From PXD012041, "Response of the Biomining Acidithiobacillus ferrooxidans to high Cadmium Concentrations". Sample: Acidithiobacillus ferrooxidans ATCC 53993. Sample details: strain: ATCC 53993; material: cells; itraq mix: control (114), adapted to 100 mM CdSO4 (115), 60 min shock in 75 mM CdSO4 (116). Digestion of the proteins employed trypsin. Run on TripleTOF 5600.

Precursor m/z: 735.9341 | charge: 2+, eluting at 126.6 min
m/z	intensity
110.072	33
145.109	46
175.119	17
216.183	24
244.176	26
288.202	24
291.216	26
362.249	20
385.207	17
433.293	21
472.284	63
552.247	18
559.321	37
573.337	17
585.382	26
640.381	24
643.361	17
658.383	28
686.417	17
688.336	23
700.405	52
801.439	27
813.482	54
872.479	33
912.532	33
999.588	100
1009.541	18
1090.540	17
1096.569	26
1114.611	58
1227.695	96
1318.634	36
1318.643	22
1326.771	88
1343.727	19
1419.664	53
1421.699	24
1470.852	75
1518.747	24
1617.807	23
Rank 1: (+144.10)-VLDSVLGLQNIR
Reliability: confident, 99%
Alternatives: none in contention
Calculated mass: 1469.8688 Da
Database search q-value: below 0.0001
Taxon: Acidithiobacillus ferrooxidans
Observed mass: 1469.854 Da
Identified fragments: 175.12 y1, 288.20 y2, 700.41 y6, 813.48 y7, 999.59 y9, 1114.61 y10, 1227.70 y11, 244.18 b1, 472.28 b3, 559.32 b4, 658.38 b5, 640.38 b5-H2O, 216.18 a1, 145.11 whole tag